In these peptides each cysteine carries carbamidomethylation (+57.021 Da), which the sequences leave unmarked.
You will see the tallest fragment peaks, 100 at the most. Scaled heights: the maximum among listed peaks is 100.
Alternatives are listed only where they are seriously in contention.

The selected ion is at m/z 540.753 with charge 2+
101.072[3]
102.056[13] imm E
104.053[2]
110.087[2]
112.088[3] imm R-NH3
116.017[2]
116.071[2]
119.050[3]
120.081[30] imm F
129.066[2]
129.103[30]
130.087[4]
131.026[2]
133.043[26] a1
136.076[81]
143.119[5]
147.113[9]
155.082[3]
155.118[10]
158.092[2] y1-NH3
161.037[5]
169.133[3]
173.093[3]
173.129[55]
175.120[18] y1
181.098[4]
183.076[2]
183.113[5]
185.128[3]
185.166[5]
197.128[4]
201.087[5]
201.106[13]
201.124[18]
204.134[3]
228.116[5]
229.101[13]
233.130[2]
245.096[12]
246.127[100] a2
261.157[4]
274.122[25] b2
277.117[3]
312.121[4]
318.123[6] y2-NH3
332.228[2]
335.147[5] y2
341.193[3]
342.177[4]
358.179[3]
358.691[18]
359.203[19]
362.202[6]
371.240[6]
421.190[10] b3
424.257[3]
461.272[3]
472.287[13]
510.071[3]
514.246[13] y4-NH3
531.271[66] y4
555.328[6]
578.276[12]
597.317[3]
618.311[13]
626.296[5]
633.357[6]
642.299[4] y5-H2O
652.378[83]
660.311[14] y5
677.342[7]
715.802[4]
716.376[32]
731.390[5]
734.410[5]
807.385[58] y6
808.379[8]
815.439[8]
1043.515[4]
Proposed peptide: CLFEPVCR, 0.99
Modified residues: only the fixed ones | Calculated monoisotopic mass: 1079.4892 Da | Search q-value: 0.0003 | Protein: TetR family transcriptional regulator (TPE_0472, S5ZY74) | Location: 179-186 | Order taken from the database: C1-L2, P5-V6
Likely also present: SKSDTVIVIVSETGGK (3+, m/z 540.63): 147.113 is y1; 204.134 is y2; 261.157 is y3; 362.202 is y4; 578.276 is y6; 618.311 is b6; 677.342 is y7; 731.390 is b7

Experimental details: Protease: trypsin. Mass spectrometer used: Q Exactive.